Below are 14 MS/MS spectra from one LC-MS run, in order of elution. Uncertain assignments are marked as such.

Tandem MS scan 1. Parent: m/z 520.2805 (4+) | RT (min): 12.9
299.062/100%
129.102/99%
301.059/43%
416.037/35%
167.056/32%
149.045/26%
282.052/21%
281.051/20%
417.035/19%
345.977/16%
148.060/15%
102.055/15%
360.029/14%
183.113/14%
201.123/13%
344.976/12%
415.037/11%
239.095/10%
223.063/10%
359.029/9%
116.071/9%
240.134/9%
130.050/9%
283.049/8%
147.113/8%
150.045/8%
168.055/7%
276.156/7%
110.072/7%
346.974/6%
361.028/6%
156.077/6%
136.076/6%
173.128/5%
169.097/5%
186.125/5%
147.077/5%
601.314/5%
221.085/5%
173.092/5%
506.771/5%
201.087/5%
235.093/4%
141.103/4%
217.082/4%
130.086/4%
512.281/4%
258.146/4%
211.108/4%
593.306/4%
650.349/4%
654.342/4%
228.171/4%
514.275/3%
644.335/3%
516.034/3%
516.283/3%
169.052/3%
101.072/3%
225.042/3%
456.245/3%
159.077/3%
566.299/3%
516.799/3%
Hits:
1) KEGGKATVETDTGKTVTVKE - 60%
Neutral mass: 2077.093 Da
Peak identities:
148.060 y1
102.055 imm. E
240.134 b2-H2O
130.050 y1-H2O
276.156 y2
258.146 b2
654.342 y12(2+)
516.034 p-NH3(4+)
516.283 p-NH3(4+) isotope

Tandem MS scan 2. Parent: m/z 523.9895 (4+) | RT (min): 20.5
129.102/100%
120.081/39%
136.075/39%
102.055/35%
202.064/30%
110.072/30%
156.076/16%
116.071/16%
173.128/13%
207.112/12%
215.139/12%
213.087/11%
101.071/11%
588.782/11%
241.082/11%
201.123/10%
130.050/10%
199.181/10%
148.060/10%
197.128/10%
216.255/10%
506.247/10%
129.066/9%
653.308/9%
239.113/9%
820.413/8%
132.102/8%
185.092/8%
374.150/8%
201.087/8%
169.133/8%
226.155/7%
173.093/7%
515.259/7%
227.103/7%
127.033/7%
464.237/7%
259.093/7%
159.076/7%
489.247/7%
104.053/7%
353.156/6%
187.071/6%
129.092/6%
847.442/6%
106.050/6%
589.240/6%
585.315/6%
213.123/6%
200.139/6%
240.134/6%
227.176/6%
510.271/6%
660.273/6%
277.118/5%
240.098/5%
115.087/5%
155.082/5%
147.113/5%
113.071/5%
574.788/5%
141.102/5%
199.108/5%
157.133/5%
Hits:
1) AYKRQAEEAEEQANTHMS - 90%
Neutral mass: 2091.929 Da
Peak identities:
136.075 imm. Y
102.055 imm. E
110.072 imm. H
207.112 a2
101.071 imm. Q
588.782 b10(2+)
653.308 b11(2+)
374.150 y3
515.259 b9-H2O(2+)
104.053 imm. M
353.156 int(NTH)
847.442 b7
106.050 y1
589.240 y5
240.134 b6(3+)
660.273 y6

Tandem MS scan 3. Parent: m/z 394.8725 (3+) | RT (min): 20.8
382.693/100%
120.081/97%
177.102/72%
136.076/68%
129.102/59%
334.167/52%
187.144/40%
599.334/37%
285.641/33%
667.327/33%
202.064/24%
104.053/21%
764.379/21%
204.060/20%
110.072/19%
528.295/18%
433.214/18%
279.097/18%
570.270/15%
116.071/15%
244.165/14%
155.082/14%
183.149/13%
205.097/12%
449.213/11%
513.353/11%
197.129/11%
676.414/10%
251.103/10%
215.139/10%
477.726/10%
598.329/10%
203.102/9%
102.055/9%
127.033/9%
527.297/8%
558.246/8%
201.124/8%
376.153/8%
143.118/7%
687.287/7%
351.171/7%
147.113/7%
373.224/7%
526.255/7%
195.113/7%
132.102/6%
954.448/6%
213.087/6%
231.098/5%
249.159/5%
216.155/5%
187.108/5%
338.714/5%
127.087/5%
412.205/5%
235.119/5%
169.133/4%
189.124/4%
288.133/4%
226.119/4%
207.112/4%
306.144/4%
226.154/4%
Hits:
1) GFTLPPHNSRG - 99%
Neutral mass: 1181.596 Da
Peak identities:
382.693 y7(2+)
120.081 imm. F
177.102 a2
334.167 y6(2+)
187.144 int(TL-CO)
285.641 y5(2+)
667.327 y6
764.379 y7
110.072 imm. H
433.214 y4
570.270 y5
205.097 b2
197.129 int(TL-H2O)
215.139 int(TL)
195.113 int(PP)
235.119 int(PH)
288.133 b3-H2O
306.144 b3

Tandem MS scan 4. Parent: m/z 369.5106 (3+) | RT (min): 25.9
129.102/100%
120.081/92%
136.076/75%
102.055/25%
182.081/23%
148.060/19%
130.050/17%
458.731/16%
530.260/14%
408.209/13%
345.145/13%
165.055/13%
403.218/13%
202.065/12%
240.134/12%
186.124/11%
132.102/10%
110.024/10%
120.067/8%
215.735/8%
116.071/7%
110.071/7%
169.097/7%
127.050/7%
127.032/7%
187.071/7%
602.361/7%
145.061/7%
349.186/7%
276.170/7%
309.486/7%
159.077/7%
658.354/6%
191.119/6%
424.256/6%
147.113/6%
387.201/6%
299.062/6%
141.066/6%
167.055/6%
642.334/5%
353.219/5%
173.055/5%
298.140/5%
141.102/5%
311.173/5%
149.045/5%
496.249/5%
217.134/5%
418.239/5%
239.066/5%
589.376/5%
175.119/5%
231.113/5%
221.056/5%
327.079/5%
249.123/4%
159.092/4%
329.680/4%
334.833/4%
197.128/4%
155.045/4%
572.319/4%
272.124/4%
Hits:
1) DGEFKGKYY - 99%
Neutral mass: 1105.510 Da
Peak identities:
120.081 imm. F
136.076 imm. Y
102.055 imm. E
182.081 y1
458.731 y7-H2O(2+)
530.260 y4
345.145 y2
403.218 y6(2+)
145.061 a2
349.186 int(GKY)
658.354 y5
173.055 b2
496.249 y8(2+)
329.680 y5(2+)
155.045 b2-H2O

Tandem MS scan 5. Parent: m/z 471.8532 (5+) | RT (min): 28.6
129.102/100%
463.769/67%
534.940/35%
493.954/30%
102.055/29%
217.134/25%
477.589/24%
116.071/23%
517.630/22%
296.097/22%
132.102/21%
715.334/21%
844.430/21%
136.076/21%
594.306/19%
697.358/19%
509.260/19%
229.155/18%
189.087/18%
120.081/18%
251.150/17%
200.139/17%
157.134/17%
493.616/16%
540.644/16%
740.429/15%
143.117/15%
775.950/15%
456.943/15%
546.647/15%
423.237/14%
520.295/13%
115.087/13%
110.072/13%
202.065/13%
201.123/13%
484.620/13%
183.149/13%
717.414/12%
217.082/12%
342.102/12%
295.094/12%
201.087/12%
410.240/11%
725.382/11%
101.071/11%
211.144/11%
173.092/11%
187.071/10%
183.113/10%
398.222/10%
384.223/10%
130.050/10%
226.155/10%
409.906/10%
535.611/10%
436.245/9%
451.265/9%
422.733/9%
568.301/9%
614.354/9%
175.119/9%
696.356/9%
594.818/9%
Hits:
1) KKEVKEEPAEAVGDWRKNIE - 90%
Neutral mass: 2354.230 Da
Peak identities:
129.102 b2(2+)
102.055 imm. E
594.306 y10(2+)
509.260 y8(2+)
423.237 y6(2+)
520.295 b9(2+)
130.050 y1-H2O
436.245 b7(2+)

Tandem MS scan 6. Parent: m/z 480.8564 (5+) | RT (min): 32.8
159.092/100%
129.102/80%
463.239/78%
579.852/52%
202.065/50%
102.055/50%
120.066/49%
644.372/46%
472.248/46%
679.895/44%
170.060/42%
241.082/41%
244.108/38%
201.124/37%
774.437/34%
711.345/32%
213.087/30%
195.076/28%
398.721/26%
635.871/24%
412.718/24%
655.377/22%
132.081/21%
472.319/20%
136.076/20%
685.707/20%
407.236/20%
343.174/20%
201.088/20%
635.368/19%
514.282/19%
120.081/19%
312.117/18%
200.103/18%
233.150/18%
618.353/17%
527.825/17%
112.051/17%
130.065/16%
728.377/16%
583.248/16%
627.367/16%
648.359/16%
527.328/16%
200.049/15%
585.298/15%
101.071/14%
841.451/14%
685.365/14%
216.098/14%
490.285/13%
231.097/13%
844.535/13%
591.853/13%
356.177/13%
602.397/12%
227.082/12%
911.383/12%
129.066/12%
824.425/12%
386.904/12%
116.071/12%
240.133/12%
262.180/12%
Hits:
1) EEAQERADIAESQVNKLRVKS - 90%
Neutral mass: 2399.246 Da
Peak identities:
579.852 y10(2+)
102.055 a1
644.372 y11(2+)
679.895 y12(2+)
241.082 b2-H2O
635.871 y11-H2O(2+) isotope
343.174 int(RAD)
635.368 y11-H2O(2+)
312.117 b3-H2O
527.825 y9-NH3(2+)
648.359 y17(3+)
527.328 y9-H2O(2+)
101.071 imm. Q
231.097 a2
844.535 y7
602.397 y5
911.383 b8-H2O
386.904 y10(3+)

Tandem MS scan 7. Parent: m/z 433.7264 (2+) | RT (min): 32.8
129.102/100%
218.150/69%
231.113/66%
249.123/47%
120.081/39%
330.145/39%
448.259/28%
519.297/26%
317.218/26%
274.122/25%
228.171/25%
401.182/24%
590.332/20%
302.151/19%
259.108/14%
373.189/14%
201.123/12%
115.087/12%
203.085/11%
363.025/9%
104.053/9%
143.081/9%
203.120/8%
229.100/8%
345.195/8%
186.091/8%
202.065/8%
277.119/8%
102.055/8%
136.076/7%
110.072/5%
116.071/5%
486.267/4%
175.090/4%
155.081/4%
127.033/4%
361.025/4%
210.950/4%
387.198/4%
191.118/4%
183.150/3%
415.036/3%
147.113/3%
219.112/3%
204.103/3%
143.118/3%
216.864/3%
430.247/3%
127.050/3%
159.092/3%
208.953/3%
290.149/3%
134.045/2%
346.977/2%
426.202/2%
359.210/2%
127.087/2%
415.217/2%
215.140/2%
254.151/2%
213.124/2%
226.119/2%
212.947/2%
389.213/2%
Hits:
1) EFAAMVKA - 99%
Neutral mass: 865.438 Da
Peak identities:
218.150 y2
249.123 a2
120.081 imm. F
330.145 b3-H2O
448.259 y4
519.297 y5
317.218 y3
274.122 int(AAM)
228.171 int(VK)
401.182 b4-H2O
590.332 y6
302.151 int(AMV)
259.108 b2-H2O
373.189 int(AAMV)
201.123 y2-NH3
115.087 int(AA-CO)
203.085 int(AM)
104.053 imm. M
143.081 int(AA)
277.119 b2
102.055 a1
175.090 int(AM-CO)
191.118 int(FA-CO)
219.112 int(FA)
430.247 y4-H2O
290.149 int(FAA)
359.210 int(MVK)

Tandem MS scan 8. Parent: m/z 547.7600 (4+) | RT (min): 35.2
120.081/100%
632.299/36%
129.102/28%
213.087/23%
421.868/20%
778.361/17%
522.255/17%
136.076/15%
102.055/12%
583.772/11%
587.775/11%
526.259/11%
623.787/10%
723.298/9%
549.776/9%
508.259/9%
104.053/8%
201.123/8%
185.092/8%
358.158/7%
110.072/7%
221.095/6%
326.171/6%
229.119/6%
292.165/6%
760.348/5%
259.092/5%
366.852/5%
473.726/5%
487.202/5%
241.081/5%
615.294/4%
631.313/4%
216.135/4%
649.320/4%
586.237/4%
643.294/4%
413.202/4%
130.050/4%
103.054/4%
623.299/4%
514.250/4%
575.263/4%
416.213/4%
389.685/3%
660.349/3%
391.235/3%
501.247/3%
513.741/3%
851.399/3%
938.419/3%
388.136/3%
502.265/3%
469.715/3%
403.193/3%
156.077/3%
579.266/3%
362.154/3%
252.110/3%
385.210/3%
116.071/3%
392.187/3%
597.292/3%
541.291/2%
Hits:
1) YKVEEEFPDLSKHNNHMA - 99%
Neutral mass: 2187.011 Da
Peak identities:
120.081 imm. F
632.299 y11(2+)
213.087 int(PD)
421.868 y11(3+)
778.361 b6
136.076 imm. Y
102.055 imm. E
583.772 y10(2+)
526.259 y9(2+)
623.787 y11-NH3(2+)
723.298 y6
104.053 imm. M
201.123 int(LS)
185.092 int(PD-CO)
358.158 y3
110.072 imm. H
221.095 y2
326.171 int(PDL)
229.119 int(VE)
292.165 b2
760.348 b6-H2O
259.092 int(EE)
487.202 int(VEEE)
241.081 int(EE-H2O)
631.313 b5-H2O
216.135 int(SK)
649.320 b5
586.237 y5
413.202 int(PDLS)
623.299 y11-H2O(2+)
575.263 y10-NH3(2+)
389.685 b6(2+)
391.235 b3
851.399 y7
938.419 y8
388.136 int(EEE)
502.265 b4-H2O
469.715 y8(2+)
362.154 y6(2+)
252.110 int(HN)

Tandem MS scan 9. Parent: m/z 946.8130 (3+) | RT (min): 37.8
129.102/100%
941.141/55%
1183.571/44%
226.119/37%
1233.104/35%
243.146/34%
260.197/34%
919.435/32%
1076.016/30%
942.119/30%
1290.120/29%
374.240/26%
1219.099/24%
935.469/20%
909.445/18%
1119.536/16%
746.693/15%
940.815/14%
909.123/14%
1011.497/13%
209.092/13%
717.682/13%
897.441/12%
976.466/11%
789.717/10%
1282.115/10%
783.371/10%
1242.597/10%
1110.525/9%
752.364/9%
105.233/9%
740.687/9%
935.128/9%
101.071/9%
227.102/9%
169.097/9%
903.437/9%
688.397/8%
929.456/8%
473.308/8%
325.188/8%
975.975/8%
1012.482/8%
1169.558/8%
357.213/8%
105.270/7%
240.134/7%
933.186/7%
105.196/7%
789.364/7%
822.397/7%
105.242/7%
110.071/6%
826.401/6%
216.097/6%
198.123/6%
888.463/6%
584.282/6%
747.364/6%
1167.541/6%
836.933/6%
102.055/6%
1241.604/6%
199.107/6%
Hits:
1) RKVQHEMEEAQERADIAESQVNKL - 90%
Neutral mass: 2837.417 Da
Peak identities:
941.141 p-NH3(3+)
1183.571 b20(2+)
1233.104 b21(2+)
243.146 int(NK)
260.197 y2
919.435 b15(2+)
1076.016 b18(2+)
1290.120 b22(2+)
374.240 y3
1119.536 b19(2+)
940.815 p-H2O(3+)
1011.497 b17(2+)
1110.525 b19-H2O(2+)
101.071 imm. Q
688.397 y6
473.308 y4
975.975 b16(2+)
357.213 y3-NH3
110.071 imm. H
826.401 b13(2+)
216.097 int(SQ)
584.282 b9(2+)
102.055 imm. E

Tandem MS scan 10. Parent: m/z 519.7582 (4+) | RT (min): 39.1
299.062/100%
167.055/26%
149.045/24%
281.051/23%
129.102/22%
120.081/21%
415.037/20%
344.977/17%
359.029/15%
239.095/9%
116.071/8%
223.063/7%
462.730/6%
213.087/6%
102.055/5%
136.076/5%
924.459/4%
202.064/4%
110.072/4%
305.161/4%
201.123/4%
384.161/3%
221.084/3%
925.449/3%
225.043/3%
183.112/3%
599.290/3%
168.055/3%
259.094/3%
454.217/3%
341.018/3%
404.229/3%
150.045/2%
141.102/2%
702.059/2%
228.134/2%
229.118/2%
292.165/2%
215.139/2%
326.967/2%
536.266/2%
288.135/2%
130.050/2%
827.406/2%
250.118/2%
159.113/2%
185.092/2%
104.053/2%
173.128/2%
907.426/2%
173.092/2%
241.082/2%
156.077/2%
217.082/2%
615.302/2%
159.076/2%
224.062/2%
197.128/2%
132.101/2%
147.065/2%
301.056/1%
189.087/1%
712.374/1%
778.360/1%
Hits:
1) LNYKVEEEFPDLSKHNN - 90%
Neutral mass: 2075.004 Da
Peak identities:
120.081 imm. F
462.730 y8(2+)
102.055 imm. E
136.076 imm. Y
924.459 y8
110.072 imm. H
384.161 y3
599.290 y5
454.217 y8-NH3(2+)
228.134 b2
536.266 y9(2+)
827.406 y7
907.426 y8-NH3
712.374 y6

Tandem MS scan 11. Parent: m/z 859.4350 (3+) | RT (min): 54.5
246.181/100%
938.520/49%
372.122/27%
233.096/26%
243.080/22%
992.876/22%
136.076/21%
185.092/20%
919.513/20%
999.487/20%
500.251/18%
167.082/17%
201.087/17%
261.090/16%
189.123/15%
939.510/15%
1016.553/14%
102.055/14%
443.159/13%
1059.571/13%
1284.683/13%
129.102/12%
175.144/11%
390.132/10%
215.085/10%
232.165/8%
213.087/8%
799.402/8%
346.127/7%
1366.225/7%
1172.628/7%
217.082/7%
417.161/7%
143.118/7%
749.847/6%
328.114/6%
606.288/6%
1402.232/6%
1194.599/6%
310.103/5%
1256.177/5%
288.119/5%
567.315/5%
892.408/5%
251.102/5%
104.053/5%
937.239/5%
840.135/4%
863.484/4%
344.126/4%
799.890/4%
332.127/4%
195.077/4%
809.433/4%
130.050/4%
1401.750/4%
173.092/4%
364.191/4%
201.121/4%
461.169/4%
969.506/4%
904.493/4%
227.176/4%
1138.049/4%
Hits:
1) KQREEQAEPDGTEVADKISYLLG - 90%
Neutral mass: 2575.283 Da
Peak identities:
136.076 imm. Y
999.487 b8
500.251 b8(2+)
189.123 y2
102.055 imm. E
799.402 b6
749.847 b13(2+)
606.288 b10(2+)
1194.599 b21(2+)
892.408 b16(2+)
1138.049 b20(2+)

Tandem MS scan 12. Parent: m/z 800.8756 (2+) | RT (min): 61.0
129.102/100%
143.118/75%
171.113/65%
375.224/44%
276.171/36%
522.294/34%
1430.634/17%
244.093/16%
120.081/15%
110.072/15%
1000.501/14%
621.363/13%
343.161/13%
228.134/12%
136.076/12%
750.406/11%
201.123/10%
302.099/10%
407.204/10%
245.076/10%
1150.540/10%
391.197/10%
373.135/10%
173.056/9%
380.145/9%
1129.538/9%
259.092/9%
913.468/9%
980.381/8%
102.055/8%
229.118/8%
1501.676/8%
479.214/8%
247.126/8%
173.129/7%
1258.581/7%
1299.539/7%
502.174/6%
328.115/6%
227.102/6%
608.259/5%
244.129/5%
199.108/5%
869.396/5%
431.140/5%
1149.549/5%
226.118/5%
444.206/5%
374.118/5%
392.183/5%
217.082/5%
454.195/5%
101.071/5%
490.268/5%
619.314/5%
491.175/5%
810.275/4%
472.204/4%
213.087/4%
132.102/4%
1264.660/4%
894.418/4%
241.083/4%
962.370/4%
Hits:
1) VAGDEESYEVFKDL - 99%
Neutral mass: 1599.737 Da
Peak identities:
143.118 a2
171.113 b2
375.224 y3
276.171 int(FK)
522.294 y4
1430.634 y12
244.093 int(AGD)
120.081 imm. F
1000.501 y8
621.363 y5
343.161 b4
228.134 b3
136.076 imm. Y
750.406 y6
302.099 int(GDE)
245.076 int(DE)
391.197 int(FKD)
373.135 int(AGDE)
173.056 int(GD)
380.145 int(ESY)
1129.538 y9
259.092 int(EE)
913.468 y7
980.381 b9
102.055 imm. E
229.118 y2-H2O
1501.676 y13
479.214 int(SYEV)
247.126 y2
1258.581 y10
244.129 int(KD)
431.140 int(GDEE)
444.206 a5
374.118 int(DEE)
392.183 int(YEV)
217.082 int(ES)
454.195 b5-H2O
490.268 int(VFKD)
472.204 b5
132.102 y1
241.083 int(EE-H2O)
962.370 b9-H2O

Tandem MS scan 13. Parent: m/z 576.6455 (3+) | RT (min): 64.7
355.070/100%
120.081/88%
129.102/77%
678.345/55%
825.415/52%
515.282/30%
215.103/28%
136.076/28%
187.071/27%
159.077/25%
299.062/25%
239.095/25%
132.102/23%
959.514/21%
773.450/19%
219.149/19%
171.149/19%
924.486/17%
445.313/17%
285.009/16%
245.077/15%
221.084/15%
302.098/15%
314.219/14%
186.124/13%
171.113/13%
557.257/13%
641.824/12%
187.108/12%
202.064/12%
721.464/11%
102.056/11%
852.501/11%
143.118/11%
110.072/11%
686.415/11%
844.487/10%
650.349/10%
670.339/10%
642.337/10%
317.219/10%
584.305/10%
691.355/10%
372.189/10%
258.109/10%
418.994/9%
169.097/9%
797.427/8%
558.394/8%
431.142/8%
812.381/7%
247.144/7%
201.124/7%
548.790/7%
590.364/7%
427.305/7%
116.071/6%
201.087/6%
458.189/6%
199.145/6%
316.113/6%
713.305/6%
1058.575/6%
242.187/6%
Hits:
1) VAEQELVDASERVGLL - 90%
Neutral mass: 1726.915 Da
Peak identities:
132.102 y1
959.514 y9
773.450 y7
171.113 b2
557.257 b5
102.056 imm. E
143.118 a2
686.415 y6
844.487 y8
670.339 b6
642.337 y12-NH3(2+)
1058.575 y10

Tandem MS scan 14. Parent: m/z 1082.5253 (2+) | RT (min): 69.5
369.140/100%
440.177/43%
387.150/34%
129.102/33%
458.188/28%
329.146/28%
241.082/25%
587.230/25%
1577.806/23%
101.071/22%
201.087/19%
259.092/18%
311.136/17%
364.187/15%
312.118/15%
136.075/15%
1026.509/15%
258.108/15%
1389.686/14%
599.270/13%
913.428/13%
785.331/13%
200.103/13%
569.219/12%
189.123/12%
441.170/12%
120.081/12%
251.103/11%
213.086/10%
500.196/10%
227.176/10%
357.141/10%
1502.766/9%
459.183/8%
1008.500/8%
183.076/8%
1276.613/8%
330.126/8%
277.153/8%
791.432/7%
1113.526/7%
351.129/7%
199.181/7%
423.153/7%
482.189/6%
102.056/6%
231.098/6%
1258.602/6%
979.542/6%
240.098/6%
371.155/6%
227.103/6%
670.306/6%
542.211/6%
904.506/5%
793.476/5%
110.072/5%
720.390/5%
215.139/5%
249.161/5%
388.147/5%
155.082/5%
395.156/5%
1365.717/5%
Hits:
1) EEQAEPDGTEVADKISYLLG - 90%
Neutral mass: 2163.036 Da
Peak identities:
369.140 b3-H2O
440.177 b4-H2O
387.150 b3
458.188 b4
329.146 int(EQA)
241.082 b2-H2O
587.230 b5
1577.806 y15
101.071 imm. Q
201.087 int(AE)
259.092 b2
311.136 int(EQA-H2O)
364.187 int(ISY)
136.075 imm. Y
258.108 int(EQ)
599.270 int(PDGTEV)
200.103 int(QA)
569.219 b5-H2O
189.123 y2
251.103 int(SY)
213.086 int(PD)
500.196 int(PDGTE)
227.176 int(LL)
183.076 int(AE-H2O)
277.153 int(YL)
199.181 int(LL-CO)
102.056 a1
231.098 a2
979.542 y9
240.098 int(EQ-H2O)
371.155 int(PDGT)
227.103 int(EP)
793.476 y7
249.161 int(YL-CO)
1365.717 y13

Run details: The sample is from Siniperca chuatsi. Fish homogenised in 0.01 M HCl, ethanol precipitation of protein, desalting, lyophilisation, Oasis HLB and MCX cleanup; Easy-nLC 1200 C18 90 min gradient, Q Exactive HF-X positive mode, m/z 350-1500, data-dependent top-20 MS/MS. Sample details: material: fermented fish (Chouguiyu); treatment: spontaneous fermentation; time: 8 days fermentation; extract: peptide extract (0.01 M HCl, ethanol deproteinised). Digestion protocol: none (no protease). The method of fragmentation was HCD.